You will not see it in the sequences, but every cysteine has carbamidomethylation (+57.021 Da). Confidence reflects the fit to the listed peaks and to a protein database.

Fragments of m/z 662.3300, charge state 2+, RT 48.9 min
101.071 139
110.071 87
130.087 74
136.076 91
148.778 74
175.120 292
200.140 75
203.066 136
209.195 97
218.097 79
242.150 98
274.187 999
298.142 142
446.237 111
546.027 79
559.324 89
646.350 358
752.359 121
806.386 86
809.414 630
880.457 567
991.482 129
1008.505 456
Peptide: DSIQAYSLGDVR - confident
Modified residues: none
Formula: C56H90N16O21
Monoisotopic mass: 1322.6466 Da
Mass error: -0.9 ppm
Intensity explained: 85%
Bonds covered: 9 of 11
Source protein: Xaa-Pro aminopeptidase 2 (XPNPEP2, O43895)
Position in protein: 310-321
Observed mass: 1322.645 Da
Matched peaks:
- y1, 175.120
- y2, 274.187
- y4, 446.237
- y5, 559.324
- y6, 646.350
- y7, 809.414
- y8, 880.457
- y9, 1008.505
- b2, 203.066
- y9-NH3, 991.482
- b3-H2O, 298.142
- internal IQ, 242.150
- Imm-Q, 101.071
- Imm-Y, 136.076

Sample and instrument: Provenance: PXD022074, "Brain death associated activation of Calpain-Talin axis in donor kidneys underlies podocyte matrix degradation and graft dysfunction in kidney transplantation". Source organism: Homo sapiens. Experimental condition: run type: fraction series; material: kidney cortex biopsy, pooled; fraction: gel slice 09. The proteins underwent trypsin digestion. The mass spectrometer was Q Exactive HF.